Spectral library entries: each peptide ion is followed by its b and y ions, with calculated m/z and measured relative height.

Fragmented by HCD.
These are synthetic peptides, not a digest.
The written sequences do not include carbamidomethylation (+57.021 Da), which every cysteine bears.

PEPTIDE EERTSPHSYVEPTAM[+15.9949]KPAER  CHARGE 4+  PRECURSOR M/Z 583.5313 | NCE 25
mz 175.119 abund 10 y1; mz 236.629 abund 10 y4(2+)
mz 409.713 abund 10 y7(2+); mz 419.196 abund 61 b7(2+)
mz 462.712 abund 33 b8(2+); mz 472.251 abund 100 y4
mz 508.763 abund 52 y9(2+); mz 544.244 abund 13 b9(2+)
mz 573.285 abund 13 y10(2+); mz 576.951 abund 24 y15(3+)
mz 593.778 abund 22 b10(2+); mz 600.346 abund 19 y5
mz 622.819 abund 22 y11(2+); mz 658.299 abund 53 b11(2+)
mz 704.350 abund 25 y12(2+); mz 747.867 abund 73 y13(2+)
mz 757.350 abund 17 b13(2+); mz 792.868 abund 25 b14(2+)
mz 866.386 abund 28 b15(2+)

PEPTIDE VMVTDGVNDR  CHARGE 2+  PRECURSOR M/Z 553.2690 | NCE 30
mz 175.119 abund 9 y1; mz 231.116 abund 100 b2
mz 290.146 abund 1 y2; mz 330.185 abund 11 b3
mz 338.156 abund 1 y6(2+); mz 388.680 abund 3 y7(2+)
mz 404.189 abund 8 y3; mz 431.232 abund 3 b4
mz 438.215 abund 5 y8(2+); mz 503.257 abund 4 y4
mz 503.735 abund 3 y9(2+); mz 546.259 abund 1 b5
mz 560.279 abund 40 y5; mz 603.281 abund 1 b6
mz 675.306 abund 36 y6; mz 702.349 abund 1 b7
mz 776.353 abund 98 y7; mz 875.422 abund 95 y8
mz 1006.462 abund 11 y9

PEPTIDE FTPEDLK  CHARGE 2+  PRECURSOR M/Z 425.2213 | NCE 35
mz 147.113 abund 46 y1; mz 249.123 abund 27 b2
mz 260.197 abund 54 y2; mz 301.163 abund 43 y5(2+)
mz 375.224 abund 55 y3; mz 504.266 abund 32 y4
mz 601.319 abund 100 y5; mz 702.367 abund 7 y6